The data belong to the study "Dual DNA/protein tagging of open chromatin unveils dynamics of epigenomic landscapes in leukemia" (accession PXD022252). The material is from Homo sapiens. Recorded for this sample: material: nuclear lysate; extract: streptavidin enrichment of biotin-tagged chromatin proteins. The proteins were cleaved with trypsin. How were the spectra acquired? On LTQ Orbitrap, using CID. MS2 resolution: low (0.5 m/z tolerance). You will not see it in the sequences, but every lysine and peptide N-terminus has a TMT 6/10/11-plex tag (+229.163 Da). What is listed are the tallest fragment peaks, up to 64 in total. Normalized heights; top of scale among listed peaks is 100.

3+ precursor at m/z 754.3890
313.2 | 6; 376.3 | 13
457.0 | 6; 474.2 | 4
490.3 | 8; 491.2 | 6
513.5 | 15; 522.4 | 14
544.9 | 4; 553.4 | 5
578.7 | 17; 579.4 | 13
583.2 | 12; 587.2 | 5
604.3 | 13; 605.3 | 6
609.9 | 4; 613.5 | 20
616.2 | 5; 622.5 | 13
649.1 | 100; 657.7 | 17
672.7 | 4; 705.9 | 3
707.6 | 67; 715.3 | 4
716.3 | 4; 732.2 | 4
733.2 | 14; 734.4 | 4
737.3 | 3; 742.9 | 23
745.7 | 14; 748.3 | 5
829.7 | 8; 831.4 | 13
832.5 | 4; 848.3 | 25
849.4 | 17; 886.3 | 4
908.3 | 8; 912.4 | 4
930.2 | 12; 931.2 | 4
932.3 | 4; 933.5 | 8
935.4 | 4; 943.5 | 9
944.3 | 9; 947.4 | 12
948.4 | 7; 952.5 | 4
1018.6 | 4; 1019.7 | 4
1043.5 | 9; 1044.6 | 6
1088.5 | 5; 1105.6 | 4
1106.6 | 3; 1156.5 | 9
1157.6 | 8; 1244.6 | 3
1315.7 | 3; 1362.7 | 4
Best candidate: EEPEESIISAVDENNK, 0.99
Modified residues: only the fixed ones | Elemental formula: C90[13C]8H159N21[15N]2O37 | Calculated mass: 2260.1476 Da | Matched intensity: 72% | Bond coverage: 10 of 15 | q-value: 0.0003 | Species: Homo sapiens | Order taken from the database: E1-S6
Fragment annotation: 376.3 y1; 490.3 y2; 604.3 y3; 733.2 y4; 848.3 y5; 947.4 y6; 474.2 y6²⁺; 1018.6 y7; 1105.6 y8; 553.4 y8²⁺; 609.9 y9²⁺; 930.2 b6; 1043.5 b7; 522.4 b7²⁺; 1156.5 b8; 578.7 b8²⁺; 622.5 b9²⁺; 657.7 b10²⁺; 707.6 b11²⁺; 886.3 b14²⁺; 943.5 b15²⁺; 587.2 y3-NH3; 715.3 y4-H2O; 716.3 y4-NH3; 831.4 y5-NH3; 912.4 b6-H2O; 613.5 b9-H2O²⁺; 649.1 b10-H2O²⁺; 605.3 y3 13C; 734.4 y4 13C; 832.5 y5-NH3 13C; 849.4 y5 13C; 931.2 b6 13C; 948.4 y6 13C; 1044.6 b7 13C; 1106.6 y8 13C; 1157.6 b8 13C